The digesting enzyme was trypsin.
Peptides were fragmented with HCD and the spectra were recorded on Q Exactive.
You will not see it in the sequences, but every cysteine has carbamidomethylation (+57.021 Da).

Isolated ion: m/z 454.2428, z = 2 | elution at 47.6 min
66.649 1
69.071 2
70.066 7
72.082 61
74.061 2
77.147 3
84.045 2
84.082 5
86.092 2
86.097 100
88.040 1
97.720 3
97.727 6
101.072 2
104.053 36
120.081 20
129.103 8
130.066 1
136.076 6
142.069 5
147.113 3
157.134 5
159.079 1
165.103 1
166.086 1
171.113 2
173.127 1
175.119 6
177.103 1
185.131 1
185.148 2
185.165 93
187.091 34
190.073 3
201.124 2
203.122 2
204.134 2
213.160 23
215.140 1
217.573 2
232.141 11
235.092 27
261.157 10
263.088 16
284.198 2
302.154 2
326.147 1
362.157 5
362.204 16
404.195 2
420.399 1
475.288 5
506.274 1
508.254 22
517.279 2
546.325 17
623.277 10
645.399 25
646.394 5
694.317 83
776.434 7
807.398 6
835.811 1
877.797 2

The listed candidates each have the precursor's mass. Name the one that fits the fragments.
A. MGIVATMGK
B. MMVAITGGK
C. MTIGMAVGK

(B)

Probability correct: 99%
Assignments: Imm-V = 72.082, Imm-T = 74.061, Imm-K-NH3 = 84.082, Imm-L/I = 86.097, Imm-M = 104.053, y1-H2O = 129.103, y1 = 147.113, int AI-CO = 157.134, int VA = 171.113, int AI = 185.131, y2 = 204.134, int IT = 215.140, a2 = 235.092, y3 = 261.157, b2 = 263.088, int VAI = 284.198, int MVA = 302.154, b3 = 362.157, y4 = 362.204, y5 = 475.288, y6 = 546.325, y7 = 645.399, y8 = 776.434